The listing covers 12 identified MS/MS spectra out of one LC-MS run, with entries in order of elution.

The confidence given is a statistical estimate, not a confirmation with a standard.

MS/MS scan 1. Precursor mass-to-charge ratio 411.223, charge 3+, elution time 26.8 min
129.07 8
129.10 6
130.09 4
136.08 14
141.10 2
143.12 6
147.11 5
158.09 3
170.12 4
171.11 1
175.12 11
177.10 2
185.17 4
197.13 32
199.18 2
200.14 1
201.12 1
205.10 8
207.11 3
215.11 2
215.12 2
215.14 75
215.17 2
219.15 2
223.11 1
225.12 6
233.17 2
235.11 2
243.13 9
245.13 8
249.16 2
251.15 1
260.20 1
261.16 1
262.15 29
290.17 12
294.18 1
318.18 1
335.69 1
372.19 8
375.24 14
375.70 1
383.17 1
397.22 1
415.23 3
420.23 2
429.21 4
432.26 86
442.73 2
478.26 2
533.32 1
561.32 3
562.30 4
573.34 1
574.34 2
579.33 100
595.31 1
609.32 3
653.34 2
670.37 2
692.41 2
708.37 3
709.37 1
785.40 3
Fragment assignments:
129.10: y_1-H2O
130.09: y_1-NH3
136.08: imm. Y
147.11: y_1
249.16: a_2
260.20: y_2
335.69: y_5++
420.23: y_3
442.73: y_7++
478.26: y_8++
533.32: y_4
562.30: b_5
653.34: y_5-NH3
670.37: y_5
785.40: y_6
Best match: LYAVDHLC[Carbamidomethyl]IK
Conf.: fairly confident, 90%
Elemental formula: C56H90N14O15S
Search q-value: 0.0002
Probably mixed in: EIFGISR/2 at m/z 411.23, with y_1 175.12, b_2 243.13, y_2 262.15, y_3 375.24, y_4 432.26, y_5 579.33, y_6 692.41

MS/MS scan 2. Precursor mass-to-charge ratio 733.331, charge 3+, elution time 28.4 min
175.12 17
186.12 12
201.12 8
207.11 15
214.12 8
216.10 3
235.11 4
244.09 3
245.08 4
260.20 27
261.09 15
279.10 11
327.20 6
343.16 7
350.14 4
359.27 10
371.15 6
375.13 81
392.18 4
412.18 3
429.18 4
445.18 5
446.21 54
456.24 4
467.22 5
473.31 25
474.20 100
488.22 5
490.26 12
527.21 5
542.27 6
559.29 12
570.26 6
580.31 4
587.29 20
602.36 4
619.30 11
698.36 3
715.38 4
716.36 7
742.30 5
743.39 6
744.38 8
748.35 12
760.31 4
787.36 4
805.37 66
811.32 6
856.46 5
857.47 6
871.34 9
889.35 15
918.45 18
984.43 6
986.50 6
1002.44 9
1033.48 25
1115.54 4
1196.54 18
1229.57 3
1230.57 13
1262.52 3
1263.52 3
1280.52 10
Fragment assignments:
175.12: y_1
392.18: internal LYD
412.18: b_4-H2O
445.18: b_8++
490.26: y_4
527.21: b_5-H2O
619.30: y_5
742.30: b_7-H2O
748.35: y_6
760.31: b_7
787.36: y_7-H2O
805.37: y_7
871.34: b_8-H2O
889.35: b_8
918.45: y_8
984.43: b_9-H2O
1002.44: b_9
1033.48: y_9
1196.54: y_10
1262.52: b_11-H2O
1263.52: b_11-H2O iso1
1280.52: b_11
Best match: EGKDDSQELYDIGEESLDR
Conf.: confident, 99%
Elemental formula: C90H140N24O40
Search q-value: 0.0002
Probably mixed in: AYDEELYIYER/2 at m/z 732.34, with b_2 235.11, b_3 350.14, y_3 467.22, y_4 580.31, y_6 856.46, y_9 1229.57

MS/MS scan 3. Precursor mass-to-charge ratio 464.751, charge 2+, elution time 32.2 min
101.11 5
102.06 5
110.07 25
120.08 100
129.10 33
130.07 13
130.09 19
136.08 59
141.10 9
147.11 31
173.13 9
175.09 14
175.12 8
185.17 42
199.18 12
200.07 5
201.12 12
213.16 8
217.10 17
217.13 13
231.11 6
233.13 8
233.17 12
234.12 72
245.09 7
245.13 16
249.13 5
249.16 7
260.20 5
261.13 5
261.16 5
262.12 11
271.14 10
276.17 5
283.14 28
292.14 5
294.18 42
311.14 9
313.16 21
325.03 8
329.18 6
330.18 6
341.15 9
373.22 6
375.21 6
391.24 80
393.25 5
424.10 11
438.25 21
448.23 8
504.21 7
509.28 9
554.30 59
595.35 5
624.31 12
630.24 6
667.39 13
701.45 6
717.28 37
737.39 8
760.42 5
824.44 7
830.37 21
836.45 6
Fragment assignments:
101.11: imm. K
120.08: imm. F
129.10: y_1-H2O
130.09: y_1-NH3
136.08: imm. Y
147.11: y_1
217.13: internal PF-CO
233.13: internal YP-CO
233.17: internal FI-CO
234.12: a_2
245.09: b_2-NH3
245.13: internal PF
261.13: internal YP
261.16: internal FI
262.12: b_2
276.17: y_2-H2O
294.18: y_2
373.22: y_3-H2O
375.21: b_3
391.24: y_3
554.30: y_4
667.39: y_5
Best match: NFIYPFK
Conf.: confident, 98%
Elemental formula: C48H65N9O10
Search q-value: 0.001
Probably mixed in: YFFTVIDAPGHK/3 at m/z 465.58, with b_2 311.14, y_4 438.25, y_5 509.28, y_6 624.31, y_7 737.39

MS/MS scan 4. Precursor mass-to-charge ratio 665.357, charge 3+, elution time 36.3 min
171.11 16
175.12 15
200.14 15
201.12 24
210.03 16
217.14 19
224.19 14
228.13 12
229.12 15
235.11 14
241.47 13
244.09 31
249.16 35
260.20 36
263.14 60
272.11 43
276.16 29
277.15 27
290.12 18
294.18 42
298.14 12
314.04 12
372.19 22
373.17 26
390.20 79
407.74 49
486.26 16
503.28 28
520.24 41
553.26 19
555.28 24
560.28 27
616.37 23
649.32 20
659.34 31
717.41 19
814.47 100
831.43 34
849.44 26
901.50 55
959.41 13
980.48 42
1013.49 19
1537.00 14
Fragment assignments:
260.20: y_2
407.74: y_7++
486.26: b_4
503.28: y_4
555.28: internal PTINE
616.37: y_5
649.32: b_5
659.34: p-H2O+++
717.41: y_6
814.47: y_7
831.43: b_7-H2O
849.44: b_7
901.50: y_8
980.48: b_8
Best match: DKIEYISMLSPTINEIK
Conf.: confident, 98%
Elemental formula: C89H148N20O29S
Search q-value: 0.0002

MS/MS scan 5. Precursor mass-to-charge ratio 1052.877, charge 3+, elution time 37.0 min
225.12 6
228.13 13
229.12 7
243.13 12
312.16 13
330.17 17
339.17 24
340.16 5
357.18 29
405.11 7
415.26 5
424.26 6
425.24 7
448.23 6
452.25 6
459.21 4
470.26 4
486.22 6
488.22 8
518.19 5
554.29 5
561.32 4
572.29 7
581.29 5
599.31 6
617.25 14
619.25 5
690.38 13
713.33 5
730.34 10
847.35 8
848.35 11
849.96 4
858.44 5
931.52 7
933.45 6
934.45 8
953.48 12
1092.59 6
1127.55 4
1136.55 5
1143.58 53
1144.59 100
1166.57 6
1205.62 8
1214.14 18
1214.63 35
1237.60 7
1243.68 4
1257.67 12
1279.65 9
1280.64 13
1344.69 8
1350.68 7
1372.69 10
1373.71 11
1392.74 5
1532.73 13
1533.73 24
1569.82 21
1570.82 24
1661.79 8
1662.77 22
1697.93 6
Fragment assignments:
225.12: b_2-H2O
243.13: b_2
339.17: b_3-H2O
357.18: b_3
452.25: b_4-H2O
470.26: b_4
486.22: internal NEEI
488.22: internal NLEM
572.29: y_5-NH3
581.29: b_5-H2O
599.31: b_5
617.25: internal PFNEE
690.38: y_6
713.33: b_6-NH3
730.34: b_6
931.52: y_8
1205.62: y_21-NH3++
1214.14: y_21++
1214.63: y_21++ iso1
1279.65: y_22++
1569.82: y_14
1570.82: y_14 iso1
1697.93: y_15
Best match: EINLEMPFNEEIKPNDVNVQITNTNIK
Conf.: fairly confident, 90%
Elemental formula: C137H222N36O47S
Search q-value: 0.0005

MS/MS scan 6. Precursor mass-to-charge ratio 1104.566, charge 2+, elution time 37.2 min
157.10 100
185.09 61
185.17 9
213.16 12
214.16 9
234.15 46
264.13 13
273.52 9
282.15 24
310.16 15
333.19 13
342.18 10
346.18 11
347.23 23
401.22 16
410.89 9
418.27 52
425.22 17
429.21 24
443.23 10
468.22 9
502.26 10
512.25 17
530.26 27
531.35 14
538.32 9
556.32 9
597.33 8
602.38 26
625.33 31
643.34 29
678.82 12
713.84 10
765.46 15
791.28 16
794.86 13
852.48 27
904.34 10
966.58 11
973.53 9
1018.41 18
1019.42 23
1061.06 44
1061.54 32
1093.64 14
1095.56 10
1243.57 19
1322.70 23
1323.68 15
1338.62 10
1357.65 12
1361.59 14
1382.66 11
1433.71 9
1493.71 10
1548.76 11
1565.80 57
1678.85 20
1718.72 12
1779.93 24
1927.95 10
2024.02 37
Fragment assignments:
157.10: a_2
185.09: b_2
234.15: y_2
264.13: b_3-H2O
282.15: b_3
342.18: internal PPF
346.18: internal PFT
347.23: y_3
401.22: a_4
418.27: y_4
429.21: b_4
443.23: internal PPFT
512.25: b_5-H2O
530.26: b_5
531.35: y_5
538.32: y_10-H2O++
556.32: internal PPFTI
602.38: y_6
625.33: b_6-H2O
643.34: b_6
765.46: y_7
852.48: y_8
1061.06: y_19++
1093.64: y_10
1095.56: p-H2O++
1243.57: b_11
1322.70: y_12
1338.62: b_12-H2O
1433.71: y_13-H2O
1548.76: y_14-NH3
1565.80: y_14
1678.85: y_15
1779.93: y_16
2024.02: y_18
Best match: SPPFTINENDQLSYAIALSK
Conf.: confident, 99%
Elemental formula: C99H154N24O33
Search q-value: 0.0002

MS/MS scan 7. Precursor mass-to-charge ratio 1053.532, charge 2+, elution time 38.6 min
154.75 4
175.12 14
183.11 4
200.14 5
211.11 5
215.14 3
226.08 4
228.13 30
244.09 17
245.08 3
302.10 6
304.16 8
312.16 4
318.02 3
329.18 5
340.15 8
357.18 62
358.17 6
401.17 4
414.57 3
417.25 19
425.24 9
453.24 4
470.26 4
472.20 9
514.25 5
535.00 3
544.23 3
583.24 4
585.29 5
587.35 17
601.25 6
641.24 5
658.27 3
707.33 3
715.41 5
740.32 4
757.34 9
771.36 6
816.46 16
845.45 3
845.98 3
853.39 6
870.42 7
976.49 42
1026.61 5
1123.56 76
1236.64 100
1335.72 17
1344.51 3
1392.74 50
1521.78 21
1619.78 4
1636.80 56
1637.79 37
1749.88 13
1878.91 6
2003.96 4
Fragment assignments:
175.12: y_1
200.14: a_2
211.11: b_2-NH3
226.08: internal NE-H2O
228.13: b_2
244.09: internal NE
245.08: internal DE
302.10: internal DEG
304.16: y_2
329.18: a_3
340.15: b_3-NH3
357.18: b_3
401.17: internal DEGV
417.25: y_3
453.24: b_4-NH3
470.26: b_4
472.20: internal NEID
585.29: b_5
587.35: y_5
715.41: y_6
771.36: b_7
816.46: y_7
853.39: b_8-NH3
870.42: b_8
976.49: y_8
1123.56: y_9
1236.64: y_10
1335.72: y_11
1392.74: y_12
1521.78: y_13
1619.78: y_14-NH3
1636.80: y_14
1749.88: y_15
1878.91: y_16
Best match: INEIDEGVLFC[Carbamidomethyl]TQGILER
Conf.: confident, 99%
Elemental formula: C91H148N24O31S
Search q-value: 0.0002

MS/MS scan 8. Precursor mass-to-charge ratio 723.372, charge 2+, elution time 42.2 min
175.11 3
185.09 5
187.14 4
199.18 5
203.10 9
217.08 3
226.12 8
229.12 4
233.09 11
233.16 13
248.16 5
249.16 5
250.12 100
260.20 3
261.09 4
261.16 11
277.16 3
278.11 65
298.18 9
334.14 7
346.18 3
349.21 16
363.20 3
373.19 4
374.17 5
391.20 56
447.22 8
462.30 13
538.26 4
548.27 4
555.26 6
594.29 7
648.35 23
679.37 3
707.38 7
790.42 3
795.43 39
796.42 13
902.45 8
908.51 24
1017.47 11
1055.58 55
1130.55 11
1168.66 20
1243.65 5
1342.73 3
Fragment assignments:
175.11: a_2
185.09: b_2-H2O
203.10: b_2
298.18: b_3-H2O
555.26: y_4
902.45: y_7
1017.47: y_8
1130.55: y_9
1243.65: y_10
Best match: TTILDSFINMYK
Conf.: fairly confident, 90%
Elemental formula: C66H104N14O20S
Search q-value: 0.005
Probably mixed in: NYIFIFGEITTK/2 at m/z 723.39, with y_2 248.16, b_2 278.11, y_3 349.21, b_3 391.20, y_4 462.30, y_7 795.43, y_8 908.51, y_9 1055.58

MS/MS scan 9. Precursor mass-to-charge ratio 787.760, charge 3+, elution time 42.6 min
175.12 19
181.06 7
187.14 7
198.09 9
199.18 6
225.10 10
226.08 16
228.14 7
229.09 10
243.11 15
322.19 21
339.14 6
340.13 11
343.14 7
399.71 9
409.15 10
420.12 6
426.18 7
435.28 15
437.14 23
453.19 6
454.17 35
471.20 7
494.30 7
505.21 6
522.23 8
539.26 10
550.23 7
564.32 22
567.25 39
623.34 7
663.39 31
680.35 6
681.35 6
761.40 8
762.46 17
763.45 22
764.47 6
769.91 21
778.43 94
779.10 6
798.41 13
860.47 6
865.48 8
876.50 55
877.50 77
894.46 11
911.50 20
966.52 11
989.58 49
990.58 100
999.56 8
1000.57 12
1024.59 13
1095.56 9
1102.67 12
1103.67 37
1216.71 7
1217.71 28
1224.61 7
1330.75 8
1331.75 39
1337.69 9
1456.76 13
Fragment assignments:
399.71: b_7++
494.30: y_4
623.34: y_5
798.41: b_7
865.48: y_7
911.50: b_8
966.52: y_8
1024.59: b_9
1095.56: y_9
1224.61: y_10
1337.69: y_11
Best match: KIDVNNNLIIEETEIESFLK
Conf.: fairly confident, 90%
Elemental formula: C105H173N25O36
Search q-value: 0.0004

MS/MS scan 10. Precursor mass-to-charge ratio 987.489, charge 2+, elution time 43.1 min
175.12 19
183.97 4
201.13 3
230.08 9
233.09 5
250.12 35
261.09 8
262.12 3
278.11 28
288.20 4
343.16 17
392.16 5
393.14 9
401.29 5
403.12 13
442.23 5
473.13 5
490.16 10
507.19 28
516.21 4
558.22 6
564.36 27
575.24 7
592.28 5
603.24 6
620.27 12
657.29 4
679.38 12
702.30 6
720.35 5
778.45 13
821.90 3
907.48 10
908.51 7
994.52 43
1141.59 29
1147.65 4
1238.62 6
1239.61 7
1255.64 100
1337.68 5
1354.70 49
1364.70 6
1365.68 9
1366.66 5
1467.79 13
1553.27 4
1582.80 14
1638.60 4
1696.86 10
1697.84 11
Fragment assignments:
175.12: y_1
230.08: internal ND
250.12: a_2
261.09: b_2-NH3
278.11: b_2
288.20: y_2
343.16: internal NDL
392.16: b_3
393.14: internal YND
401.29: y_3
442.23: internal NDLV
490.16: b_4-NH3
507.19: b_4
564.36: y_4
592.28: a_5
603.24: b_5-NH3
620.27: b_5
679.38: y_5
702.30: b_6-NH3
778.45: y_6
907.48: y_7
994.52: y_8
1141.59: y_9
1238.62: y_10-NH3
1255.64: y_10
1337.68: y_11-NH3
1354.70: y_11
1467.79: y_12
1582.80: y_13
1696.86: y_14
Best match: NYNDLVNFSEVDYLLR
Conf.: confident, 99%
Elemental formula: C89H132N22O29
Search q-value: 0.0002

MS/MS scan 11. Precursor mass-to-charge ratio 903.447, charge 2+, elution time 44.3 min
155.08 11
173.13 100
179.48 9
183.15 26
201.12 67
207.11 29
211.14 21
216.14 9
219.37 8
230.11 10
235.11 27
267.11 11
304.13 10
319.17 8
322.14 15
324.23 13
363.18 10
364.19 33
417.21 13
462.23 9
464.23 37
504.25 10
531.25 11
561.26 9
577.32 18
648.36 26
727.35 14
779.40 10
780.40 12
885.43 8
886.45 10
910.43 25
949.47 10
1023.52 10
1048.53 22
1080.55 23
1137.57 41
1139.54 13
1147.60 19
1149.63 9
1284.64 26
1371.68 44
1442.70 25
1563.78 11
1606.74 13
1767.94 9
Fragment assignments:
173.13: a_2
201.12: b_2
207.11: internal YA-CO
235.11: internal YA
322.14: internal YAS
363.18: y_3
364.19: b_3
417.21: b_4-H2O
464.23: y_4
504.25: b_5-H2O
577.32: y_5
648.36: y_6
779.40: y_7
910.43: y_8
1023.52: y_9
1080.55: y_10
1137.57: y_11
1284.64: y_12
1371.68: y_13
1442.70: y_14
Best match: TVYASFGGLMMALTTDK
Conf.: confident, 99%
Elemental formula: C80H128N18O25S2
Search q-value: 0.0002

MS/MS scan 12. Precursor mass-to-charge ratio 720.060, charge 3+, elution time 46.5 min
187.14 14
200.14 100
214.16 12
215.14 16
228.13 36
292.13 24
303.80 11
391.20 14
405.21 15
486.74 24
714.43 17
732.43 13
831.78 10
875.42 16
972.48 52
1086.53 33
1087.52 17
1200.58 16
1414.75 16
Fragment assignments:
187.14: internal IT-CO
200.14: a_2
215.14: internal IT
228.13: b_2
292.13: internal YQ
391.20: b_3
405.21: internal IYQ
486.74: y_8++
875.42: y_7
972.48: y_8
1086.53: y_9
Best match: NIYQIITLINPSLFDEHK
Conf.: fairly confident, 90%
Elemental formula: C100H156N24O29
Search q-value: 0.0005

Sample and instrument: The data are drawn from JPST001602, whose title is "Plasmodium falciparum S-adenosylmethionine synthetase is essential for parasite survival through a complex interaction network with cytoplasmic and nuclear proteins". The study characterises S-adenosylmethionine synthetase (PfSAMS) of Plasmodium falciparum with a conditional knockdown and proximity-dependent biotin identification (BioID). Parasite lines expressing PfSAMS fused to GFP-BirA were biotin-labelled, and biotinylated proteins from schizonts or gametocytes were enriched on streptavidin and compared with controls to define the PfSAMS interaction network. Recorded for this sample: organism: Plasmodium falciparum; strain: NF54; extract: streptavidin pull-down of biotinylated proteins; method: nanoLC-MS/MS Orbitrap Exploris 480 DDA positive mode. Proteolytic enzyme: trypsin. Spectra were acquired by HCD fragmentation.